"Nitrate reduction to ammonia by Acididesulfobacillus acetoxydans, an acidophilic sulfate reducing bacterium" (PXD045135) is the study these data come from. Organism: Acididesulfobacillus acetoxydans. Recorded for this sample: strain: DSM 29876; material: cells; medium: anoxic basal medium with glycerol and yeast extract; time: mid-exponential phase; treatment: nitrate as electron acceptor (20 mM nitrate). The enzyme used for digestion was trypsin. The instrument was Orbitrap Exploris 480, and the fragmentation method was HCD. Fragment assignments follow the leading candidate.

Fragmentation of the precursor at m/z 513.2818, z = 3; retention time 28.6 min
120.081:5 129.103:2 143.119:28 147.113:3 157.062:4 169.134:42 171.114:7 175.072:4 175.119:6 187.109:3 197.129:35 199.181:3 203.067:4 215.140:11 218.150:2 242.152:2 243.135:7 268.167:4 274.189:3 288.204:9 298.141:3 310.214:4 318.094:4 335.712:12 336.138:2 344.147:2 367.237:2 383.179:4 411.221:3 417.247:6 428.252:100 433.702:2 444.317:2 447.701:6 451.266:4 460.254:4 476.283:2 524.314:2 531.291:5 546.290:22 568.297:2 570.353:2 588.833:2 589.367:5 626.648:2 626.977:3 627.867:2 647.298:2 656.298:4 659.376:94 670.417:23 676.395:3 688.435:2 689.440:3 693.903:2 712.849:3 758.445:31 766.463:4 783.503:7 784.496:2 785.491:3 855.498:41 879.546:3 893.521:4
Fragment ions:
147.113 y1 +K
218.150 y2 +A
444.317 y4 +LI
766.463 y7 +ANH
879.546 y8 +L
203.067 b2 +SD
318.094 b3 +D
129.103 y1-H2O
659.376 y12-H2O^2
175.072 a2
Best match: SDDVELLANHLIAK
Chance of being right: 99%
Could also be: none
Chemical formula: C67H112N18O23
Monoisotopic mass: 1536.8148 Da
Intensity explained: 20%
Bonds covered: 7 of 13
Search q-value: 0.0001
Taxon: Acididesulfobacillus acetoxydans
Neutral mass: 1536.824 Da
Residues the ladder does not order: S1-D2, V4-L6, A8-H10
Further peaks fit a co-eluting peptide: GLPVIEELR (2+), giving b2 171.114, y1 175.119, b3 268.167, y2 288.204, b4 367.237, y3 417.247, y4 546.290, y6 758.445, y7 855.498